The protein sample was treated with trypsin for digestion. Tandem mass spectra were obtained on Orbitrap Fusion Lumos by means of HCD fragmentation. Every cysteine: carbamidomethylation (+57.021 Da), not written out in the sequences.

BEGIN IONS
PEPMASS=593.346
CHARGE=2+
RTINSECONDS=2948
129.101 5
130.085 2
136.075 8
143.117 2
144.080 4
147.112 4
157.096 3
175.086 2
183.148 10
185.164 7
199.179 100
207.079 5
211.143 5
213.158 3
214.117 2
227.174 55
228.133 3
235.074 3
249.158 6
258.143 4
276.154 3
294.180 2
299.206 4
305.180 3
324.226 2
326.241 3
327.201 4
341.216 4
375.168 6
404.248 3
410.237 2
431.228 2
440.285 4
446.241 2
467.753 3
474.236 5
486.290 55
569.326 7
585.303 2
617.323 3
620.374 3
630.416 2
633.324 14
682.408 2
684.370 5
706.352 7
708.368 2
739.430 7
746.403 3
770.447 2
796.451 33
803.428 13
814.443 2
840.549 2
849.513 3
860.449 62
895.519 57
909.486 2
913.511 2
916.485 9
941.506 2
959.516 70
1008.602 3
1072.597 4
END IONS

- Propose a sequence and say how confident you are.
  #1 IIVGGIM(+15.99)PIT(+27.99)K (90%)

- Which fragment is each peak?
  147.112: y1
276.154: y2
486.290: y4
633.324: y5
746.403: y6
803.428: y7
860.449: y8
959.516: y9
1072.597: y10
227.174: b2
326.241: b3
440.285: b5
129.101: y1-H2O
130.085: y1-NH3
258.143: y2-H2O
569.326: y5-CH4SO
682.408: y6-CH4SO
739.430: y7-CH4SO
796.451: y8-CH4SO
895.519: y9-CH4SO
941.506: y9-H2O
1008.602: y10-CH4SO
199.179: a2
157.096: internal VG
183.148: internal PI-CO
185.164: internal IV-CO
211.143: internal PI
213.158: internal IV
214.117: internal VGG
228.133: internal GGI
327.201: internal IVGG
375.168: internal GGIM(+15.99)